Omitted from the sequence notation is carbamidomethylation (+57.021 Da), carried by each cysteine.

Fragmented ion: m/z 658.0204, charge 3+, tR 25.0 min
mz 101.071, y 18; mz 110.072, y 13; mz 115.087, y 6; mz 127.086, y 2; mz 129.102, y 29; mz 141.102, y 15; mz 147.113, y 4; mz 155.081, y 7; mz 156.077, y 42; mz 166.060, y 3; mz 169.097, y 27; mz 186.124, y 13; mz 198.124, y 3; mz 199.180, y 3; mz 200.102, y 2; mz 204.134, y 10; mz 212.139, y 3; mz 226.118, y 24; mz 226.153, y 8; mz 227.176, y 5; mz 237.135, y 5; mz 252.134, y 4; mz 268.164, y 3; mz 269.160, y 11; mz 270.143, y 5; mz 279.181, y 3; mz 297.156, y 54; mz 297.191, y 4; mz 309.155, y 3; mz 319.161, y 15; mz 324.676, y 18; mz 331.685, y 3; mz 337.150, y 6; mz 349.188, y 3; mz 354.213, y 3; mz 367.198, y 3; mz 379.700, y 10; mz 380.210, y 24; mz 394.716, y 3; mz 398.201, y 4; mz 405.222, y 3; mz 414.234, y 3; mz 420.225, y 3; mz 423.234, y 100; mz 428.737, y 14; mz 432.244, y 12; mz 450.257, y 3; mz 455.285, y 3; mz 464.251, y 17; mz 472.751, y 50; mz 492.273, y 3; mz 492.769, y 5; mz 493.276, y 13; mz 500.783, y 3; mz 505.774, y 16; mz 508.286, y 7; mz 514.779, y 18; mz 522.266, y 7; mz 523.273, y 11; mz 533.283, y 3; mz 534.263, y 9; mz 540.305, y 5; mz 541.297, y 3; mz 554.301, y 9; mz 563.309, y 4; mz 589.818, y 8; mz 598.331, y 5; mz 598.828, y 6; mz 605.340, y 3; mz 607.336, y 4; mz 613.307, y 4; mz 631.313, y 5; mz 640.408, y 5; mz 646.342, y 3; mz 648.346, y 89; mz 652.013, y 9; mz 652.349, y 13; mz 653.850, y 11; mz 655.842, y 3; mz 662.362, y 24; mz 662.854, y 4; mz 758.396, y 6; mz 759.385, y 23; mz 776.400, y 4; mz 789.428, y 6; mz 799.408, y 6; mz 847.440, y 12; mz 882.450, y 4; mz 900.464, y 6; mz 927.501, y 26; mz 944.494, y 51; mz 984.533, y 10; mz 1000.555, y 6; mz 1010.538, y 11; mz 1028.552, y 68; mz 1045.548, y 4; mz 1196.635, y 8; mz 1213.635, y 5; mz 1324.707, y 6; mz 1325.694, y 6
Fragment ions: 156.077 [y_1] | 269.160 [y_2] | 423.234 [y_4] | 648.346 [y_6] | 324.676 [y_6^2] | 776.400 [y_7] | 847.440 [y_8] | 944.494 [y_9] | 472.751 [y_9^2] | 1045.548 [y_10] | 523.273 [y_10^2] | 1213.635 [y_12] | 655.842 [y_13^2] | 226.153 [b_2] | 297.191 [b_3] | 354.213 [b_4] | 508.286 [b_6] | 605.340 [b_7] | 662.362 [b_8] | 331.685 [b_8^2] | 380.210 [b_9^2] | 428.737 [b_10^2] | 927.501 [b_11] | 464.251 [b_11^2] | 1028.552 [b_12] | 514.779 [b_12^2] | 563.309 [b_13^2] | 1196.635 [b_14] | 598.828 [b_14^2] | 1324.707 [b_15] | 662.854 [b_15^2] | 405.222 [y_4-H2O] | 534.263 [y_5-NH3] | 631.313 [y_6-NH3] | 759.385 [y_7-NH3] | 279.181 [b_3-H2O] | 169.097 [b_4-NH3^2] | 420.225 [b_10-NH3^2] | 1010.538 [b_12-H2O] | 505.774 [b_12-H2O^2] | 554.301 [b_13-H2O^2] | 589.818 [b_14-H2O^2] | 653.850 [b_15-H2O^2] | 900.464 [b_20-NH3^2] | 1000.555 [a_12] | 652.013 [precursor-H2O^3] | 652.349 [precursor-NH3^3] | 127.086 [int. GP-CO] | 155.081 [int. GP] | 198.124 [int. QP-CO] | 200.102 [int. AQ] | 226.118 [int. QP] | 252.134 [int. PGP] | 268.164 [int. PGL] | 270.143 [int. PAT] | 297.156 [int. PAQ] | 309.155 [int. GPGP] | 349.188 [int. PGPP] | 367.198 [int. PPAT] | 398.201 [int. TPAQ] | 493.276 [int. PQPGL] | 522.266 [int. PAQPQ] | 101.071 [Imm-Q] | 110.072 [Imm-H]
Peptide: KPAGPGPGPPATPAQPQPGLH - 99%
Formula: C89H138N26O25
Calculated monoisotopic mass: 1971.0326 Da
Share of listed intensity explained: 81%
Observed mass: 1971.039 Da
Stretches of unproven order: K1-P2, P5-G6, P16-Q17, P18-G19

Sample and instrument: Material from Homo sapiens was analysed. Experimental condition: strain: HUVEC; material: endothelial cell lysate immunoprecipitate; treatment: VEGF; time: 60 min; method: nanoLC-MS/MS Q Exactive, label-free DDA. Fragmentation was carried out by HCD.